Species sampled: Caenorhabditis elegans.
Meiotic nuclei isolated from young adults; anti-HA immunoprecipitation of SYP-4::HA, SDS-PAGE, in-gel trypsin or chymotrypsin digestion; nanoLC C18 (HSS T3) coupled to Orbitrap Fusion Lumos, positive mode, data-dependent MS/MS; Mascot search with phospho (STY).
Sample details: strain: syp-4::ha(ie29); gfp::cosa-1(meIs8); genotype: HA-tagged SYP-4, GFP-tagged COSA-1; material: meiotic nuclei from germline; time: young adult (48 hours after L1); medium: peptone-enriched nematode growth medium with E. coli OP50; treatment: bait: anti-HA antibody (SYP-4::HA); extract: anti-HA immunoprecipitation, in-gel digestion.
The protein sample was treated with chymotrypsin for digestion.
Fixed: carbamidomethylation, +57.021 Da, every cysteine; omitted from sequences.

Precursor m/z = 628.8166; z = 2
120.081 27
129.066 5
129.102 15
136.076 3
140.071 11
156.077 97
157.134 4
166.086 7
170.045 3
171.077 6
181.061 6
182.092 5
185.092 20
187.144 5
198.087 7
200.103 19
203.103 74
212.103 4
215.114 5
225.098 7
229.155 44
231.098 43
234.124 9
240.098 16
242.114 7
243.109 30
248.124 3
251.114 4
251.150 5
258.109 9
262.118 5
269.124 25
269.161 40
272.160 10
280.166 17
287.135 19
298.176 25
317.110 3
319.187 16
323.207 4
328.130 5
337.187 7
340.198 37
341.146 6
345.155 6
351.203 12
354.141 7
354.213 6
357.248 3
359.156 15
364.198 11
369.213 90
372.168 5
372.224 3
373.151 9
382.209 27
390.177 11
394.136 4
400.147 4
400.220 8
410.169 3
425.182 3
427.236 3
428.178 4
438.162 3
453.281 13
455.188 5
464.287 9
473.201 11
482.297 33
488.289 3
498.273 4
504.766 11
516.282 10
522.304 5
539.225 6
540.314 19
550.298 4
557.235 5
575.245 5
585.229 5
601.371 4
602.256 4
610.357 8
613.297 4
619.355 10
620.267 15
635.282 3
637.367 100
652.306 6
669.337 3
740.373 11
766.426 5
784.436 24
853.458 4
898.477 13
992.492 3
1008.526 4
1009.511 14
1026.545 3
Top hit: TEQNFPSIAIH
Confidence in the match: very high, 99%
PTMs: none
Theoretical neutral mass: 1255.6197 Da
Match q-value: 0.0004
Residues whose order the peaks leave open: T1-E2
Matched peaks: imm. F 120.081, y1 156.077, int(PS) 185.092, a2 203.103, int(QN-CO) 215.114, b2 231.098, int(NF-CO) 234.124, int(EQ-H2O) 240.098, int(QN) 243.109, y2-H2O 251.150, int(EQ) 258.109, int(NF) 262.118, y2 269.161, int(SIA) 272.160, int(PSI-H2O) 280.166, int(PSI) 298.176, y6++ 319.187, y3 340.198, b3-H2O 341.146, b3 359.156, int(PSIA) 369.213, int(QNF) 390.177, y4 453.281, b4-H2O 455.188, b4 473.201, int(PSIAI) 482.297, y9-H2O++ 504.766, y5-H2O 522.304, y5 540.314, b5-H2O 602.256, y6-H2O 619.355, b5 620.267, y6 637.367, y7-H2O 766.426, y7 784.436, y8 898.477, y9-H2O 1008.526, y9-NH3 1009.511, y9 1026.545